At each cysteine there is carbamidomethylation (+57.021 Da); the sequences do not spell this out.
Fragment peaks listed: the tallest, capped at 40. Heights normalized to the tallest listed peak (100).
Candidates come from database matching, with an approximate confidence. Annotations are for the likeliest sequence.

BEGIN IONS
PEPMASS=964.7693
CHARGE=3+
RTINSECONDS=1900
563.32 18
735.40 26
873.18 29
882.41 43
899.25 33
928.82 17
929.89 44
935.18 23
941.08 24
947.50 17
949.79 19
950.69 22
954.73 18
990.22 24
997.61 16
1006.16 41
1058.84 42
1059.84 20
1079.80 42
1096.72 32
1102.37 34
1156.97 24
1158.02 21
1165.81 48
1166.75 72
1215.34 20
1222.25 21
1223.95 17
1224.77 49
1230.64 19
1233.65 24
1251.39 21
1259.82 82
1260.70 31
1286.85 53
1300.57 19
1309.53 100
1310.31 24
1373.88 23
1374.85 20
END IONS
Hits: no confident match

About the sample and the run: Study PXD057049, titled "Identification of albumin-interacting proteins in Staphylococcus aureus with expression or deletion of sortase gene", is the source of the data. Taxon: Staphylococcus aureus. Recorded for this sample: genotype: srtA deletion; treatment: albumin bait; extract: albumin pull-down. The peptides result from digestion with trypsin. The instrument was LTQ Orbitrap Elite, and the fragmentation method was CID. The fragment scans are low resolution (about ±0.5 m/z).